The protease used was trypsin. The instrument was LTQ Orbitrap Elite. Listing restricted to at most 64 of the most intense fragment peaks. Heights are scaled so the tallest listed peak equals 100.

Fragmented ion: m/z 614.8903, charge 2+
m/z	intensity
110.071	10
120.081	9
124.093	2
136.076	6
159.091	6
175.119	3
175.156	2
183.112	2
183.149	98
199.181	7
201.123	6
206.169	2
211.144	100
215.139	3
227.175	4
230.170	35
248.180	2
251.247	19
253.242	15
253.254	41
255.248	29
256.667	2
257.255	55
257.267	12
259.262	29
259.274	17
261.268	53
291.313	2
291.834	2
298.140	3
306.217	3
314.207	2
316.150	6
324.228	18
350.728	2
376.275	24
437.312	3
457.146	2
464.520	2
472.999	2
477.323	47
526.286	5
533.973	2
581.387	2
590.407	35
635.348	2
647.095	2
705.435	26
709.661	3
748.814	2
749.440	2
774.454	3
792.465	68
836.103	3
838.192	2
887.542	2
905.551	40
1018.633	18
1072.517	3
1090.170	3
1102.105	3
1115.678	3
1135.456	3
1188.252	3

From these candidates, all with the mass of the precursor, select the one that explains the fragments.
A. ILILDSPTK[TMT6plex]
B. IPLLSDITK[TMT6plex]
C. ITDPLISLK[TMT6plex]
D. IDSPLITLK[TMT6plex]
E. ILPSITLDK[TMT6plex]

B
b and y ions matched to peaks: 4 for A, 11 for B, 3 for C, 5 for D and 6 for E.

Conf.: 0.99
Peak annotations: 183.112 is LS-H2O internal, 183.149 is a2, 199.181 is LL-CO internal, 201.123 is LS internal, 211.144 is b2, 215.139 is IT internal, 227.175 is LL internal, 230.170 is cleaved tag, 298.140 is LSD-H2O internal, 306.217 is b3-H2O, 314.207 is LLS internal, 316.150 is LSD internal, 324.228 is b3, 376.275 is y1, 437.312 is b4, 477.323 is y2, 526.286 is PLLSD internal, 590.407 is y3, 705.435 is y4, 774.454 is y5-H2O, 792.465 is y5, 887.542 is y6-H2O, 905.551 is y6, 1018.633 is y7, 1115.678 is y8